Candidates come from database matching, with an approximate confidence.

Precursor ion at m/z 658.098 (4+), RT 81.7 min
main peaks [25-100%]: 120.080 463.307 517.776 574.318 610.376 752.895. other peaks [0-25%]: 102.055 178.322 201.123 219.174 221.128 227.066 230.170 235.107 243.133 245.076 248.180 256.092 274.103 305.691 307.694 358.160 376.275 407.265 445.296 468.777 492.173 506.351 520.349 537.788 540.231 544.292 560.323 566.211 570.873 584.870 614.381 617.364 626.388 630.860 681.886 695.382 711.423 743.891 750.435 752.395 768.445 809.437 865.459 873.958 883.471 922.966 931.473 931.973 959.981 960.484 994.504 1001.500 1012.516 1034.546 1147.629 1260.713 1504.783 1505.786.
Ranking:
1) [TMT6plex]-RLDFTGN[Deamidated]LIEDIEDGTFSK[TMT6plex]	highly likely, 95%
Modified residues: a TMT 6/10/11-plex tag on the N-terminus, deamidation on N7 and a TMT 6/10/11-plex tag on K19
Elemental formula: C111[13C]8H187N25[15N]2O39
Intensity explained: 83%
Cleavages seen: 13 of 18
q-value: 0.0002
Taxon: Mus musculus
Residues whose order the peaks leave open: R1-D3, F4-N7
Labelled peaks: E immonium (102.055), F immonium (120.080), int(ED-H2O) (227.066), tag ion (230.170), int(FS) (235.107), int(IE) (243.133), int(ED) (245.076), int(TGN[Deamidated]-H2O) (256.092), int(TGN[Deamidated]) (274.103), y3++ (305.691), b3++ (307.694), int(IED) (358.160), y1 (376.275), y2-H2O (445.296), y2 (463.307), b7++ (517.776), b8++ (574.318), y3 (610.376), b3 (614.381), b9++ (630.860), b10++ (695.382), y4 (711.423), b11-H2O++ (743.891), y5-H2O (750.435), b11++ (752.895), y5 (768.445), b12++ (809.437), y6-H2O (865.459), b13++ (873.958), y6 (883.471), b14-NH3++ (922.966), b14++ (931.473), b14++ isotope (931.973), b15++ (959.981), b15++ isotope (960.484), y7-H2O (994.504), b16-H2O++ (1001.500), y7 (1012.516), b7 (1034.546), b8 (1147.629), b9 (1260.713), b11 (1504.783), b11 isotope (1505.786)

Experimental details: Organism: Mus musculus. Tissue proteins extracted, trypsin digested, TMT 10-plex labeled and pooled; acetyl-lysine immunoaffinity enrichment, then TiO2 phosphopeptide enrichment of flow-through; 2D nanoLC-MS/MS on Dionex UltiMate 3000 with Orbitrap Fusion Lumos, MS2 quantification. Proteolysis was carried out with trypsin. Acquisition was done on Orbitrap Fusion Lumos.